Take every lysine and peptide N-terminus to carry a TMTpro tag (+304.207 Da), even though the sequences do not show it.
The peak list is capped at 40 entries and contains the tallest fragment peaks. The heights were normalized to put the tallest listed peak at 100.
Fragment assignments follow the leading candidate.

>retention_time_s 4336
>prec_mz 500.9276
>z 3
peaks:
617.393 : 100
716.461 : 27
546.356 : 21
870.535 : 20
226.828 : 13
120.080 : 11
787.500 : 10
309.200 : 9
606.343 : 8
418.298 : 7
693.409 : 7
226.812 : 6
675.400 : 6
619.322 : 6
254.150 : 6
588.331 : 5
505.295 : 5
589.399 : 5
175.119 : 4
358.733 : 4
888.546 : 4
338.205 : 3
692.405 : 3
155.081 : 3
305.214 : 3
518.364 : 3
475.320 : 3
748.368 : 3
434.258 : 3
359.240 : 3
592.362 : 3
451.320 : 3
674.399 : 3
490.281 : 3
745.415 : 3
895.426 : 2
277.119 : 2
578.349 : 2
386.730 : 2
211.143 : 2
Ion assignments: y1 +R (175.119) | y3 +IA (359.240) | y4 +M (490.281) | y5 +E (619.322) | y6 +E (748.368) | b1 +Q[+0.9840] (434.258) | b2 +A (505.295) | b3 +T (606.343) | b3-H2O (588.331) | a3 (578.349) | Imm-F (120.080) | tag ion (305.214)
Ranking:
* Q[+0.9840]ATFEEMIAR 98%
PTMs: deamidation on Q1
Calculated monoisotopic mass: 1499.7615 Da
Precursor mass error: -0.3 ppm
Share of listed intensity explained: 17%
Precursor neutral mass: 1499.761 Da
Residues whose order the peaks leave open: I8-A9

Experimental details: Cleavage enzyme: trypsin. MS/MS acquired on Orbitrap Fusion Lumos.